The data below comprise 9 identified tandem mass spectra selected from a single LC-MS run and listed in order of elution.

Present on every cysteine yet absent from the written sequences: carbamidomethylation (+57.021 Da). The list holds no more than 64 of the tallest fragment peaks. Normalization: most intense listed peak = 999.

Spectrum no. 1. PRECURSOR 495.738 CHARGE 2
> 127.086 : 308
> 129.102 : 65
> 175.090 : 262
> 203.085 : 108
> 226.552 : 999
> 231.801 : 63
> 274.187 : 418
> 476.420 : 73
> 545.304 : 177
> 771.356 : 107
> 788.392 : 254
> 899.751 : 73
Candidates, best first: {"AMNEGVDVR": "90%"}
Labelled peaks:
> 127.086 : 308 = ?
> 129.102 : 65 = ?
> 175.090 : 262 = a2
> 203.085 : 108 = b2
> 226.552 : 999 = ?
> 231.801 : 63 = ?
> 274.187 : 418 = y2
> 476.420 : 73 = ?
> 545.304 : 177 = y5
> 771.356 : 107 = y7-17
> 788.392 : 254 = y7
> 899.751 : 73 = ?

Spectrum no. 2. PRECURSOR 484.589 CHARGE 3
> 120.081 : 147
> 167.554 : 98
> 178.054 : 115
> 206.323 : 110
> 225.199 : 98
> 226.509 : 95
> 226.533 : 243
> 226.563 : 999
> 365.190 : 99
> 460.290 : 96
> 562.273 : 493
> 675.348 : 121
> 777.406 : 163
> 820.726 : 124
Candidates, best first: {"INHNINALNSWR": "90%"}
Labelled peaks:
> 120.081 : 147 = ?
> 167.554 : 98 = ?
> 178.054 : 115 = ?
> 206.323 : 110 = ?
> 225.199 : 98 = ?
> 226.509 : 95 = ?
> 226.533 : 243 = ?
> 226.563 : 999 = ?
> 365.190 : 99 = b3
> 460.290 : 96 = ?
> 562.273 : 493 = y4
> 675.348 : 121 = y5
> 777.406 : 163 = b7
> 820.726 : 124 = ?

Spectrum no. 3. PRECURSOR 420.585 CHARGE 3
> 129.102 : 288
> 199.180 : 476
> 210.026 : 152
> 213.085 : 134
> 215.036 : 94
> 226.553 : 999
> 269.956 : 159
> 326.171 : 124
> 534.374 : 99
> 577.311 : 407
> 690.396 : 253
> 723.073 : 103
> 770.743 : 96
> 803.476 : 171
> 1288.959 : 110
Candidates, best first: {"LIETLIGNMKK": "90%"}
Labelled peaks:
> 129.102 : 288 = y1-18
> 199.180 : 476 = a2
> 210.026 : 152 = ?
> 213.085 : 134 = ?
> 215.036 : 94 = ?
> 226.553 : 999 = ?
> 269.956 : 159 = ?
> 326.171 : 124 = ?
> 534.374 : 99 = ?
> 577.311 : 407 = y5
> 690.396 : 253 = y6
> 723.073 : 103 = ?
> 770.743 : 96 = ?
> 803.476 : 171 = y7
> 1288.959 : 110 = ?

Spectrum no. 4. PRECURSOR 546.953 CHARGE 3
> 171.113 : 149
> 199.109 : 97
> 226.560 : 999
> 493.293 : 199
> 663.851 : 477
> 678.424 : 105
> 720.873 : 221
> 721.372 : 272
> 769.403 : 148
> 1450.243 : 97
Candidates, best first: {"TPNPEDDRALELLR": "90%"}
Labelled peaks:
> 171.113 : 149 = a2
> 199.109 : 97 = b2
> 226.560 : 999 = ?
> 493.293 : 199 = y8^2
> 663.851 : 477 = y11^2
> 678.424 : 105 = ?
> 720.873 : 221 = y12^2
> 721.372 : 272 = y12^2 isotope
> 769.403 : 148 = y13^2
> 1450.243 : 97 = ?

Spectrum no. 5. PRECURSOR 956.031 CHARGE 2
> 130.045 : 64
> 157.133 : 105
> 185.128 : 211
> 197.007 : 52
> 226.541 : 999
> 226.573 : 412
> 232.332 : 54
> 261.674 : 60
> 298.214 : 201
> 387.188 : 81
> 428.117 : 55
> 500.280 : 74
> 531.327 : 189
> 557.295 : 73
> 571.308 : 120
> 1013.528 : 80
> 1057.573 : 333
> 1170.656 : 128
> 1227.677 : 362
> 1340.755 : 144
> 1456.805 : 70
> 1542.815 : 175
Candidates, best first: {"AILASDLGLTPVNDGTVVR": "90%"}
Protein: Ribosome-recycling factor (frr, A0A172T1K7)
Labelled peaks:
> 130.045 : 64 = ?
> 157.133 : 105 = a2
> 185.128 : 211 = b2
> 197.007 : 52 = ?
> 226.541 : 999 = ?
> 226.573 : 412 = ?
> 232.332 : 54 = ?
> 261.674 : 60 = ?
> 298.214 : 201 = b3
> 387.188 : 81 = int. LASD
> 428.117 : 55 = ?
> 500.280 : 74 = ?
> 531.327 : 189 = y5
> 557.295 : 73 = ?
> 571.308 : 120 = b6
> 1013.528 : 80 = ?
> 1057.573 : 333 = y10
> 1170.656 : 128 = y11
> 1227.677 : 362 = y12
> 1340.755 : 144 = y13
> 1456.805 : 70 = ?
> 1542.815 : 175 = y15

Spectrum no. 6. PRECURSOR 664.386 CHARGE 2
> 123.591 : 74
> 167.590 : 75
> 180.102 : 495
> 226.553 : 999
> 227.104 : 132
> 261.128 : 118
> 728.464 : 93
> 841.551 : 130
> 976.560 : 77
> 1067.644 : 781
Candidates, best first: {"IM[+15.9949]PEIEVLIVR": "90%"}
Labelled peaks:
> 123.591 : 74 = ?
> 167.590 : 75 = ?
> 180.102 : 495 = ?
> 226.553 : 999 = ?
> 227.104 : 132 = ?
> 261.128 : 118 = b2
> 728.464 : 93 = y6
> 841.551 : 130 = y7
> 976.560 : 77 = ?
> 1067.644 : 781 = y9

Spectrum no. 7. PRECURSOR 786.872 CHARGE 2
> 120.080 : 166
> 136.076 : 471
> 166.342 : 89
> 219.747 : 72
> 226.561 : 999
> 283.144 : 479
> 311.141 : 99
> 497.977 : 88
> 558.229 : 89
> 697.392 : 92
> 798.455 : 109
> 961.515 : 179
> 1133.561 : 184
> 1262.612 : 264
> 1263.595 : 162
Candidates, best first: {"YFEGDYTVLYFR": "90%"}
Protein: Small ribosomal subunit protein bS6 (rpsF, A0A7V4KD41)
Labelled peaks:
> 120.080 : 166 = imm F
> 136.076 : 471 = imm Y
> 166.342 : 89 = ?
> 219.747 : 72 = ?
> 226.561 : 999 = ?
> 283.144 : 479 = a2
> 311.141 : 99 = b2
> 497.977 : 88 = ?
> 558.229 : 89 = ?
> 697.392 : 92 = y5
> 798.455 : 109 = y6
> 961.515 : 179 = y7
> 1133.561 : 184 = y9
> 1262.612 : 264 = y10
> 1263.595 : 162 = ?

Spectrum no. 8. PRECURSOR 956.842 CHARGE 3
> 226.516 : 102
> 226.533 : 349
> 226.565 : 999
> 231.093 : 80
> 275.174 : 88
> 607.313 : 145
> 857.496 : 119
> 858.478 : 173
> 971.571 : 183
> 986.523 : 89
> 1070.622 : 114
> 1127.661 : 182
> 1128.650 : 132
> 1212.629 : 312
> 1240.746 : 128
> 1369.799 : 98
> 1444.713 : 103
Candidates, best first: {"LRFGDVIGIVGIEGETPEELQNNIQK": "90%"}
Labelled peaks:
> 226.516 : 102 = ?
> 226.533 : 349 = ?
> 226.565 : 999 = ?
> 231.093 : 80 = ?
> 275.174 : 88 = y2
> 607.313 : 145 = ?
> 857.496 : 119 = y7
> 858.478 : 173 = b8
> 971.571 : 183 = b9
> 986.523 : 89 = y8
> 1070.622 : 114 = b10
> 1127.661 : 182 = b11
> 1128.650 : 132 = ?
> 1212.629 : 312 = y10
> 1240.746 : 128 = b12
> 1369.799 : 98 = b13
> 1444.713 : 103 = ?

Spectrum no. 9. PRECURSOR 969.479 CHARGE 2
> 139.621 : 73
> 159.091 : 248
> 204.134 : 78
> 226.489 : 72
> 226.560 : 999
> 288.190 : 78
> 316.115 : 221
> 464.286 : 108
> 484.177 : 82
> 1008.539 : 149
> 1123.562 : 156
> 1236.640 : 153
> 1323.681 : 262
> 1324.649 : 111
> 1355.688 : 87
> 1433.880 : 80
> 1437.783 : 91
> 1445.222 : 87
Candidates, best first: {"EGEWLSIDGTTGEVFLGK": "90%"}
Labelled peaks:
> 139.621 : 73 = ?
> 159.091 : 248 = imm W
> 204.134 : 78 = y2
> 226.489 : 72 = ?
> 226.560 : 999 = ?
> 288.190 : 78 = ?
> 316.115 : 221 = b3
> 464.286 : 108 = y4
> 484.177 : 82 = b4-18
> 1008.539 : 149 = y10
> 1123.562 : 156 = y11
> 1236.640 : 153 = y12
> 1323.681 : 262 = y13
> 1324.649 : 111 = ?
> 1355.688 : 87 = ?
> 1433.880 : 80 = ?
> 1437.783 : 91 = ?
> 1445.222 : 87 = ?

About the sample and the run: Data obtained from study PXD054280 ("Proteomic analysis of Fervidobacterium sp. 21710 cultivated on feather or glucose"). Sample conditions: organism: Fervidobacterium sp; strain: DSM 21710; genome: CP126500. The proteins were cleaved with trypsin. Spectra were acquired on Orbitrap Exploris 480.